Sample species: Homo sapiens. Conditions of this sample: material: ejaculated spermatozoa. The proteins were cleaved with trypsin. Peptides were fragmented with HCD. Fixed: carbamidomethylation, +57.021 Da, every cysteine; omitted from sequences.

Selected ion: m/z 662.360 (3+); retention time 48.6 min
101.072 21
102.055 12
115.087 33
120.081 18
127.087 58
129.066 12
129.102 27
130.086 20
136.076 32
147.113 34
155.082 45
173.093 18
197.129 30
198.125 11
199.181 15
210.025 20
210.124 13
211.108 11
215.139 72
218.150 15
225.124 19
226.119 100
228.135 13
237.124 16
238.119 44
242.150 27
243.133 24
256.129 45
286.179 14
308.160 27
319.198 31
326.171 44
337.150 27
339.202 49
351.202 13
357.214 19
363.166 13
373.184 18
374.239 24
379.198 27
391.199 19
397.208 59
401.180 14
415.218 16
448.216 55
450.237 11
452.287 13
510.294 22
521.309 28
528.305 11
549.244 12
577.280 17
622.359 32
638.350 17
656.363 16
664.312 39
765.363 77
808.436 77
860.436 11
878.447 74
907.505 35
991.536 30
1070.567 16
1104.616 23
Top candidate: ELTALQPQLILTSEETAK
Est. probability: 90%
Molecular formula: C87H149N21O31 | Theoretical neutral mass: 1984.0728 Da | Taxon: Homo sapiens | Residues whose order the peaks leave open: E1-L2, T3-A4, P7-Q8
Peak assignments: 101.072 [imm. Q] | 102.055 [a1] | 129.102 [y1-H2O] | 130.086 [y1-NH3] | 147.113 [y1] | 215.139 [a2] | 218.150 [y2] | 225.124 [b2-H2O] | 243.133 [b2] | 319.198 [y3] | 326.171 [b3-H2O] | 339.202 [int. LQP] | 397.208 [b4-H2O] | 415.218 [b4] | 452.287 [int. PQLI] | 510.294 [b5-H2O] | 528.305 [b5] | 577.280 [y5] | 638.350 [b6-H2O] | 656.363 [b6] | 664.312 [y6] | 765.363 [y7] | 860.436 [y8-H2O] | 878.447 [y8] | 991.536 [y9] | 1104.616 [y10]